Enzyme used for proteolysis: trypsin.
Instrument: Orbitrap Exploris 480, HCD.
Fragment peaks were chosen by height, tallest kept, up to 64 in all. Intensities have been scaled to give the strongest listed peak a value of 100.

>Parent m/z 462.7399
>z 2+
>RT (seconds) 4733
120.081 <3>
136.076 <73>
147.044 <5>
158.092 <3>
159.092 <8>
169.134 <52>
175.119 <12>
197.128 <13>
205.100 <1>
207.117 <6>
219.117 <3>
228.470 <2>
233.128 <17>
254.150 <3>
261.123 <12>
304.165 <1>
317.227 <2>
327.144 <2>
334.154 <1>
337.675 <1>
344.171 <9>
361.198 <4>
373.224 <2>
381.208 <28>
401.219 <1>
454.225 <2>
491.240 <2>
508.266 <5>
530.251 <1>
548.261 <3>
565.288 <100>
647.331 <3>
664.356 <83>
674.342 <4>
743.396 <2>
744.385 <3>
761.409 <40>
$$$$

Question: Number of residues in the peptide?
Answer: The peptide is 7 residues long.

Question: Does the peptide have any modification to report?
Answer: No, there is none to report.

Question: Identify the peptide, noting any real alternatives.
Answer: YPVGFWR (prob. 99%)

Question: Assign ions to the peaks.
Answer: {"120.081": "immonium F", "136.076": "immonium Y", "158.092": "y1-NH3", "159.092": "immonium W", "169.134": "internal PV-CO", "175.119": "y1", "197.128": "internal PV", "233.128": "a2", "254.150": "internal PVG", "261.123": "b2", "304.165": "internal VGF", "334.154": "internal FW", "344.171": "y2-NH3", "361.198": "y2", "381.208": "y6(2+)", "401.219": "internal PVGF", "454.225": "prec-NH3(2+)", "491.240": "y3-NH3", "508.266": "y3", "548.261": "y4-NH3", "565.288": "y4", "647.331": "y5-NH3", "664.356": "y5", "744.385": "y6-NH3", "761.409": "y6"}

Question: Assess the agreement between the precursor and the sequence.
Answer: Compared with the calculated m/z (462.7400), the error amounts to -0.1 ppm.

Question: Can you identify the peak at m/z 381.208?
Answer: Ion y6(2+) is the peak at m/z 381.208: the last 6 residues (PVGFWR), charge 2+.

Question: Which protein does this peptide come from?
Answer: Endonuclease III-like protein 1 (NTHL1, P78549), residues 169 to 175.

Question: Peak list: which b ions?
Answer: b2.